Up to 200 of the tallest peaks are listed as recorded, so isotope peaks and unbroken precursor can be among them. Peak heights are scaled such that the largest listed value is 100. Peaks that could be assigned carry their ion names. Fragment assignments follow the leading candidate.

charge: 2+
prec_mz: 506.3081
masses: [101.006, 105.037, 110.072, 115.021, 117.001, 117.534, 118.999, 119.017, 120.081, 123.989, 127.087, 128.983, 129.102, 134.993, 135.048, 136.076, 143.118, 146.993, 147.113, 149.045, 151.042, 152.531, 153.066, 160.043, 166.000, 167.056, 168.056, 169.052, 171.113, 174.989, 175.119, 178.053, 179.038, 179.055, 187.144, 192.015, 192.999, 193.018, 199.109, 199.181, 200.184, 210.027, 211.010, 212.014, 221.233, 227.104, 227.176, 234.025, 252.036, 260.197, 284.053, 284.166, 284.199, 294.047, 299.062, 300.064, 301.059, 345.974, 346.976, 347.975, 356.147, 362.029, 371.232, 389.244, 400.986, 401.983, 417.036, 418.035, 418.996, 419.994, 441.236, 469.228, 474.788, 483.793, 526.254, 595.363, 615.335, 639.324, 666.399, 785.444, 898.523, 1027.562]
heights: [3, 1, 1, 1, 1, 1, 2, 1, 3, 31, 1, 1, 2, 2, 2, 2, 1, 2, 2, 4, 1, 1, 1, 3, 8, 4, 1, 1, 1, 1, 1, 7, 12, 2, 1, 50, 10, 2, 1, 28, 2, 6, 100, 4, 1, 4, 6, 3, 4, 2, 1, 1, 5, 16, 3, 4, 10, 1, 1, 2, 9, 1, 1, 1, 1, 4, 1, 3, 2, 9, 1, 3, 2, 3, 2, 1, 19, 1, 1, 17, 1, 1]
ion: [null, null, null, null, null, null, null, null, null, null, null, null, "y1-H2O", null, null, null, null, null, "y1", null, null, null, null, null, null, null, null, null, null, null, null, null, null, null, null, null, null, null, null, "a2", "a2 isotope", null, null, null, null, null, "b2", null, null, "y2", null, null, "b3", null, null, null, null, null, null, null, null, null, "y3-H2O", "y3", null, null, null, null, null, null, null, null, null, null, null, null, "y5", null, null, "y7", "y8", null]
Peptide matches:
* LIGLPEEIK | very strong, 99%
Modifications: none
Error: +0.4 ppm
Precursor neutral mass: 1010.602 Da
Residues the ladder does not order: P5-E6

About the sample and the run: Digestion: trypsin. Measured on Orbitrap Fusion. The software merged each recognised isotope cluster into one peak at charge 1.